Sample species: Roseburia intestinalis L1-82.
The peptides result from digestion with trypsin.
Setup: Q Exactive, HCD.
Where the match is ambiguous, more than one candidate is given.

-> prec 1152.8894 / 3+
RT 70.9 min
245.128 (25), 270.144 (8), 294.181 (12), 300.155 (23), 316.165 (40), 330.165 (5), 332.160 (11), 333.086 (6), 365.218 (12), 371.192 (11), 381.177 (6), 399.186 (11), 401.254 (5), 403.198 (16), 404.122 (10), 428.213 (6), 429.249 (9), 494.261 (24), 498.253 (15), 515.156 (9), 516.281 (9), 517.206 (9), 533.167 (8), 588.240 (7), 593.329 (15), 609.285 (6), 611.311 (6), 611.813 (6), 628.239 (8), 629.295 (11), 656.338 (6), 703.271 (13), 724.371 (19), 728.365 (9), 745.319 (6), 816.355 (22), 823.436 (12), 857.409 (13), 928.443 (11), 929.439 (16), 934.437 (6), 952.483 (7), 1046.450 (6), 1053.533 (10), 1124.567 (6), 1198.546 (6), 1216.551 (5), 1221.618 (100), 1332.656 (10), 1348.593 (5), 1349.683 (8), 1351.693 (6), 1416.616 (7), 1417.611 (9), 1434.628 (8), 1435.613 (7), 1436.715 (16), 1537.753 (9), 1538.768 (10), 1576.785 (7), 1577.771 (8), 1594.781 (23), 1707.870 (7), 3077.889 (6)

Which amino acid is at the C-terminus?
Lysine (K)

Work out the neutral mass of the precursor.
It comes to 3455.646 Da, via (m/z − 1.00728) × 3.

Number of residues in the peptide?
It has 33 residues.

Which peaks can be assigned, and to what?
y2 +FK	294.181
y3 +A	365.218
y4 +E	494.261
y5 +V	593.329
y6 +M	724.371
y7 +V	823.436
y8 +E	952.483
y9 +T	1053.533
y10 +A	1124.567
y11 +P	1221.618
y11^2+	611.311
y12 +Q	1349.683
y13 +S	1436.715
y14 +T	1537.753
y15 +G	1594.781
y16 +L	1707.870
b3 +AVE	300.155
b4 +A	371.192
b5 +G	428.213
b6 +C[Carbamidomethyl]	588.240
b7 +D	703.271
b8 +I	816.355
b9 +I	929.439
b12 +DTA	1216.551
b14 +MS	1434.628
y12-NH3	1332.656
b12-H2O	1198.546
b14-H2O	1416.616
int(PF)	245.128
int(PAT)	270.144
int(PFA)	316.165
int(IDT)	330.165
int(SPF)	332.160
int(GC[Carbamidomethyl]D)	333.086
int(PATE)	399.186
int(SPFA)	403.198
int(AGC[Carbamidomethyl]D)	404.122
int(PFAL)	429.249
int(PATEV)	498.253
int(PATEVM)	629.295
y11^2+ 13C	611.813
b14-H2O 13C	1417.611
y14 13C	1538.768

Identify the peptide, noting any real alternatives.
AVEAGC[Carbamidomethyl]DIIDTAMSPFALGTSQPATEVMVEAFK (prob. 99%)

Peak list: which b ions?
b3, b4, b5, b6, b7, b8, b9, b12 and b14.

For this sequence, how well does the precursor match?
The calculated m/z equals 1152.8839; accordingly, the error equals +4.8 ppm.